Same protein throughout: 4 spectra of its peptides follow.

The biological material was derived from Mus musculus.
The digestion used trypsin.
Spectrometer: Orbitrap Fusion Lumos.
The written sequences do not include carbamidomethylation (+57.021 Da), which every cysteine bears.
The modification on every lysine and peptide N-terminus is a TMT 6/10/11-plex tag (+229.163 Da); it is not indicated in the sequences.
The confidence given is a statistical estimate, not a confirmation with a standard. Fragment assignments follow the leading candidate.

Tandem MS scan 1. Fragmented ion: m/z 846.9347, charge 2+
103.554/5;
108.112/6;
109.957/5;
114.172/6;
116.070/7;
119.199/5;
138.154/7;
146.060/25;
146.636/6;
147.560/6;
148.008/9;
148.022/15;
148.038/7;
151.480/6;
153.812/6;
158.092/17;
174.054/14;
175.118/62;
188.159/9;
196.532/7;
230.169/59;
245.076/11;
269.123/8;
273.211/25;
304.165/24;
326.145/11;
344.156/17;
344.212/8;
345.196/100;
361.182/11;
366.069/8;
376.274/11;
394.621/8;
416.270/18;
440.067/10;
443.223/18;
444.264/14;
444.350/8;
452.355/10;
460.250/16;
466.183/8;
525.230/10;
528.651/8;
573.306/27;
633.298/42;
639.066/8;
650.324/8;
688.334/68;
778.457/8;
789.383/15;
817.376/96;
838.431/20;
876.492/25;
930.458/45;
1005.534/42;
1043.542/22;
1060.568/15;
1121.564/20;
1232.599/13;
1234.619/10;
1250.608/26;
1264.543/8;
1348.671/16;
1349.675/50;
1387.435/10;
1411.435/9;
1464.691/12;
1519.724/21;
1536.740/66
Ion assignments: [(158.09, "y(1)-NH3+"), (175.12, "y(1)+"), (230.17, "cleaved tag"), (245.08, "int ED"), (304.17, "y(2)+"), (344.16, "y(3)-NH3+"), (345.20, "b(1)+"), (361.18, "y(3)+"), (416.27, "a(2)+"), (443.22, "y(4)-NH3+"), (444.26, "b(2)+"), (460.25, "y(4)+"), (573.31, "b(3)+"), (633.30, "y(5)-NH3+"), (650.32, "y(5)+"), (688.33, "b(4)+"), (789.38, "a(5)+"), (817.38, "b(5)+"), (876.49, "y(7)+"), (930.46, "b(6)+"), (1005.53, "y(8)+"), (1043.54, "b(7)+"), (1348.67, "y(11)+")]
Candidate: DVEDEILW(kyn)VGER
Assignment confidence: probable
Other candidates: none close

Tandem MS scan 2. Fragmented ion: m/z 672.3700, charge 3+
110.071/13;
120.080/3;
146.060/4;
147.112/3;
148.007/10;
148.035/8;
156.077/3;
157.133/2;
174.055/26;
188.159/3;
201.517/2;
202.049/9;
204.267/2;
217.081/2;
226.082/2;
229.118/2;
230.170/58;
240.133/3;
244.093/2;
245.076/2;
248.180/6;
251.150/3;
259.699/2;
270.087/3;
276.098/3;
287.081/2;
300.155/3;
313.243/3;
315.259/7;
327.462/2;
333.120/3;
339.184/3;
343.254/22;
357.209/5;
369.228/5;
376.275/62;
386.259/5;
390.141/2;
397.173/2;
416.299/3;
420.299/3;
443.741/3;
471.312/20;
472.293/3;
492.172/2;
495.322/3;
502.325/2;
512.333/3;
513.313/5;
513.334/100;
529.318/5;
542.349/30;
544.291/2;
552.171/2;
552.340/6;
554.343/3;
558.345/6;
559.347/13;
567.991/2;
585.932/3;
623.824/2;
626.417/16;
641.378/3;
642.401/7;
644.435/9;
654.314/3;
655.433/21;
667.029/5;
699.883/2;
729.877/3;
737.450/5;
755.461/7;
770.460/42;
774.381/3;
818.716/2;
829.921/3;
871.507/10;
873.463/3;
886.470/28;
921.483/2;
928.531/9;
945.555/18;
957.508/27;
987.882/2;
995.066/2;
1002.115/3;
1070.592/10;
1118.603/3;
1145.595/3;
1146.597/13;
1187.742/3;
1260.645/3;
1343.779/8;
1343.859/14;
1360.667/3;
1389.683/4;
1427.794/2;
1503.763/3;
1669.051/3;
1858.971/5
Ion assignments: [(110.07, "imm H"), (217.08, "int DT"), (226.08, "int NE-H2O"), (229.12, "int LD"), (230.17, "cleaved tag"), (244.09, "int NE"), (251.15, "int LH"), (276.10, "int GW(diox)"), (300.16, "int ALD"), (315.26, "a(1)+"), (333.12, "int W(diox)N"), (343.25, "b(1)+"), (369.23, "y(4)-H2O++"), (376.28, "y(1)+"), (390.14, "int GW(diox)N"), (471.31, "b(2)+"), (492.17, "int DTGW(diox)"), (495.32, "y(2)-H2O+"), (513.33, "y(2)+"), (542.35, "b(3)+"), (544.29, "y(6)++"), (626.42, "y(3)+"), (655.43, "b(4)+"), (737.45, "y(4)-H2O+"), (755.46, "y(4)+"), (770.46, "b(5)+"), (871.51, "b(6)+"), (928.53, "b(7)+"), (1118.60, "a(8)+"), (1146.60, "b(8)+"), (1260.65, "b(9)+"), (1360.67, "y(9)+"), (1389.68, "b(10)+")]
Candidate: LQALDTGW(diox)NELHK
Assignment confidence: probable
Other candidates: none close

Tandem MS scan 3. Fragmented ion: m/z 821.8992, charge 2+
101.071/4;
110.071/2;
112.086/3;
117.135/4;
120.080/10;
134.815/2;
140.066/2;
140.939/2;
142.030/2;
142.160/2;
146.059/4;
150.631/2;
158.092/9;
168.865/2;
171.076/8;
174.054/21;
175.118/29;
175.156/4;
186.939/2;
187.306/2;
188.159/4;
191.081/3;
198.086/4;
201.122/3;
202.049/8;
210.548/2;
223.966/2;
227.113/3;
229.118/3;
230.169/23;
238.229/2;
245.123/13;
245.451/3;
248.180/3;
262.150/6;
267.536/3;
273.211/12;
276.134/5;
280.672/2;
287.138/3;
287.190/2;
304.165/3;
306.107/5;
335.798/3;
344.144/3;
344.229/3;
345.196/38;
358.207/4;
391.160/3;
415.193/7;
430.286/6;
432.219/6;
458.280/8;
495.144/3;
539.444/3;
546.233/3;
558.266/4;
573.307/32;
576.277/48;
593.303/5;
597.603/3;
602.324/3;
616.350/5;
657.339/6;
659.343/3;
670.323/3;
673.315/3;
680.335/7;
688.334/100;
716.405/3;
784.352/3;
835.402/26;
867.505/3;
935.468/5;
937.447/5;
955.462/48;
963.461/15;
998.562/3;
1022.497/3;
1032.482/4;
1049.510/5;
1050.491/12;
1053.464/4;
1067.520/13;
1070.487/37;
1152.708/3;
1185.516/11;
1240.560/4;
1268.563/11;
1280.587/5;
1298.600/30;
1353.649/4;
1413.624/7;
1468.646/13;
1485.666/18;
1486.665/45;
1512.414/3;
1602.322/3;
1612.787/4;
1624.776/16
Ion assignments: [(101.07, "imm Q"), (112.09, "imm R-NH3"), (120.08, "imm F"), (158.09, "y(1)-NH3+"), (175.12, "y(1)+"), (201.12, "int LS"), (229.12, "int LD"), (230.17, "cleaved tag"), (245.12, "y(2)-NH3+"), (262.15, "y(2)+"), (276.13, "int FQ"), (306.11, "int SW(diox)"), (344.14, "int LDD"), (345.20, "b(1)+"), (358.21, "y(3)-NH3+"), (391.16, "int DFQ"), (430.29, "a(2)+"), (458.28, "b(2)+"), (573.31, "b(3)+"), (576.28, "y(4)-NH3+"), (593.30, "y(4)+"), (670.32, "b(4)-H2O+"), (680.34, "y(5)+"), (688.33, "b(4)+"), (835.40, "b(5)+"), (935.47, "a(6)+"), (937.45, "y(7)-H2O+"), (955.46, "y(7)+"), (963.46, "b(6)+"), (1022.50, "a(7)+"), (1032.48, "b(7)-H2O+"), (1050.49, "b(7)+"), (1053.46, "y(8)-NH3+"), (1070.49, "y(8)+"), (1185.52, "y(9)+"), (1240.56, "a(8)+"), (1268.56, "b(8)+"), (1280.59, "y(10)-H2O+"), (1298.60, "y(10)+")]
Candidate: DLDDFQSW(diox)LSR
Assignment confidence: probable
Other candidates: none close

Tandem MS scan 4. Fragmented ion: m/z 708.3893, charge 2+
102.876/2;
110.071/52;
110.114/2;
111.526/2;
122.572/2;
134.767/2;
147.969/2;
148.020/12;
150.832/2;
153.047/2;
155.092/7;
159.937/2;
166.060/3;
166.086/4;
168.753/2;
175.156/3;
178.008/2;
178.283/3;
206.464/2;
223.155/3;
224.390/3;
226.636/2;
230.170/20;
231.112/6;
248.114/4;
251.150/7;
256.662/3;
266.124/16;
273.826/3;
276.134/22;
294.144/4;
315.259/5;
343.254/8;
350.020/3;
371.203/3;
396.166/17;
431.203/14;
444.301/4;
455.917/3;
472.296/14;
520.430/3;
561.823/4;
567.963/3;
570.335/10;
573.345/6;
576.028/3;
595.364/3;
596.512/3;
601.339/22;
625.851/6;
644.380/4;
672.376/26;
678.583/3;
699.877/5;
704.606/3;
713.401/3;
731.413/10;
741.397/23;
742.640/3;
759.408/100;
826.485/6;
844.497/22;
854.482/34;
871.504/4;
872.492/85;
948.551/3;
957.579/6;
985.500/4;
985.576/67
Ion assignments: [(110.07, "imm H"), (166.09, "y(1)+"), (223.16, "int LH-CO"), (230.17, "cleaved tag"), (251.15, "int LH"), (266.12, "int HQ"), (276.13, "y(2)-H2O+"), (294.14, "y(2)+"), (315.26, "a(1)+"), (343.25, "b(1)+"), (431.20, "y(3)+"), (444.30, "a(2)+"), (472.30, "b(2)+"), (561.82, "b(8)++"), (573.35, "a(3)+"), (601.34, "b(3)+"), (625.85, "b(9)++"), (644.38, "a(4)+"), (672.38, "b(4)+"), (699.88, "precursor-NH3++"), (731.41, "a(5)+"), (741.40, "b(5)-H2O+"), (759.41, "b(5)+"), (844.50, "a(6)+"), (854.48, "b(6)-H2O+"), (872.49, "b(6)+"), (957.58, "a(7)+"), (985.58, "b(7)+")]
Candidate: LEEASLLHQF
Assignment confidence: confident
Other candidates: none close

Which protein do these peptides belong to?
Spectrin beta chain, non-erythrocytic 1 (Sptbn1, Q62261).